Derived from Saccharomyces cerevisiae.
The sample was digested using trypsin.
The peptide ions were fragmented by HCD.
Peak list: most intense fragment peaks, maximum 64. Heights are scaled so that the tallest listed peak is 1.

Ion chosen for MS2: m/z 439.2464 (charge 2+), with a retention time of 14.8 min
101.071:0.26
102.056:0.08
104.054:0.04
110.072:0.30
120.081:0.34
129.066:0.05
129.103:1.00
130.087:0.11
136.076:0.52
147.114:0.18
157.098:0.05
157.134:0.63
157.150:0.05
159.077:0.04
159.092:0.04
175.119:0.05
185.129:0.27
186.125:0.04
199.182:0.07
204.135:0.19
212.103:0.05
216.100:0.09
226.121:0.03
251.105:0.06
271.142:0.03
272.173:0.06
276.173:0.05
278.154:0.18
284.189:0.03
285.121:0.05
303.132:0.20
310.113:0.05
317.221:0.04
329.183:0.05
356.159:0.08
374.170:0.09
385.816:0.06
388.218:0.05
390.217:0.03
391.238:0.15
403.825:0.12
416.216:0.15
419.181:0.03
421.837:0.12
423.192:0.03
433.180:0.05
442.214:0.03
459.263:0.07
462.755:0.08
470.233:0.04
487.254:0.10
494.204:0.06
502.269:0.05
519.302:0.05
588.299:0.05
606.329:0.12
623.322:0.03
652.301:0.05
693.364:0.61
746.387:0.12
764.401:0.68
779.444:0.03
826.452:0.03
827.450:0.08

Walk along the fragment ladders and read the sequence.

The precursor, m/z 439.2464 with charge state 2+, has neutral mass 876.478 Da.

In the y series, reading runs from the C-terminus and begins at water plus a proton (19.018):
y1 147.114: +128.096 = K
y2 278.154: +131.040 = M
y3 391.238: +113.084 = L/I
y4 519.302: +128.064 = Q
y5 606.329: +87.027 = S
y6 693.364: +87.035 = S
y7 764.401: +71.037 = A
Last y -> MH+ (whole peptide): 113.08 = L/I

b fragments, read from the N-terminus, starting with one proton (1.007):
b2 185.129: +184.122 = tentatively A + L/I, order unknown
b? 487.254: +302.125 = a stretch of undetermined residues
End of the b ladder to MH+ - H2O: 372.22 = a stretch of undetermined residues

For the matched peptide, IASSQIMK, the calculated mass is 876.474 Da. The steps do not tell L from I, so the letters chosen there are not shown by the ladders.

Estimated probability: 99%
Fragment ions: 101.071 is Imm-Q; 104.054 is Imm-M; 129.103 is y1-H2O; 130.087 is y1-NH3; 147.114 is y1; 157.134 is a2; 185.129 is b2; 278.154 is y2; 285.121 is SSQ-H2O internal; 303.132 is SSQ internal; 329.183 is SQI internal; 374.170 is ASSQ internal; 391.238 is y3; 416.216 is SSQI internal; 470.233 is b5-NH3; 487.254 is b5; 502.269 is y4-NH3; 519.302 is y4; 606.329 is y5; 693.364 is y6; 746.387 is y7-H2O; 764.401 is y7